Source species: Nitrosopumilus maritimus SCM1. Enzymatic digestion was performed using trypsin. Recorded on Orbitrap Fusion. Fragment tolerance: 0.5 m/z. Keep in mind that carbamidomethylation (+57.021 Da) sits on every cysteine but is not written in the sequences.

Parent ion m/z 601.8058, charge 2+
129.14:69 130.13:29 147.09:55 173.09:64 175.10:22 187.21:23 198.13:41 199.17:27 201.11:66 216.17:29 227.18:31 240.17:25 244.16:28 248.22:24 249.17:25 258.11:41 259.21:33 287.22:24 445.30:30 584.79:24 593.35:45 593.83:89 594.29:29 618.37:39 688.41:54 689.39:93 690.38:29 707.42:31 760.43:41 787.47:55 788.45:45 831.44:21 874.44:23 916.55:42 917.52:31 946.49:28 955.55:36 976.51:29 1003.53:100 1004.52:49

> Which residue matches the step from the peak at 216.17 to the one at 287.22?
The separation is 71.05, consistent with alanine (A) at residue mass 71.04.

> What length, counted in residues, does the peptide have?
Residues: 12.

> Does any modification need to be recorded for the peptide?
Modifications to report: none.

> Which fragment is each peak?
y1-H2O at 129.14, y1 at 147.09, b3-H2O at 198.13, b3 at 216.17, b4 at 287.22, y4 at 445.30, y6 at 688.41, y7 at 787.47, y8 at 916.55, y8 iso1 at 917.52

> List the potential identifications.
* ASGAEVNEAQVK (99%)

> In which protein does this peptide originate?
Large ribosomal subunit protein P1 (rpl12, A9A571), residues 28 to 39.

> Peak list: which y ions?
y1, y4, y6, y7 and y8.

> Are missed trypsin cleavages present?
No site was missed.